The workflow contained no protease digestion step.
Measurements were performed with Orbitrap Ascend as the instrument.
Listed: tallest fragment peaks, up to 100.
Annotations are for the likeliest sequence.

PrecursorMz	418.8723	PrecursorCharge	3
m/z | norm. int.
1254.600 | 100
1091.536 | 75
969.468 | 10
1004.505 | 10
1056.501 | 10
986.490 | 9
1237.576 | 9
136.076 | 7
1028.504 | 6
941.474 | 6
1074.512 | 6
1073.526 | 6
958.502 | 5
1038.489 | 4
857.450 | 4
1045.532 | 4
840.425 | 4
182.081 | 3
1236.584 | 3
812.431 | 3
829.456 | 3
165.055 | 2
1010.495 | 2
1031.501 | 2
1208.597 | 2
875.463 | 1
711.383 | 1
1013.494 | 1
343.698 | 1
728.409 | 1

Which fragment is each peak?
y1 +Y = 182.081, b5 = 728.409, b6 +E = 857.450, b7 +E = 986.490, b8 +S = 1073.526, b5-NH3 = 711.383, b6-NH3 = 840.425, b7-NH3 = 969.468, b8-NH3 = 1056.501, a6 = 829.456, a7 = 958.502, a8 = 1045.532, precursor = 1254.600, immonium Y = 136.076

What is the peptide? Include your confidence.
MRRQREESY
Certainty: 99%

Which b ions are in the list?
b5, b6, b7 and b8.

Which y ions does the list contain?
y1.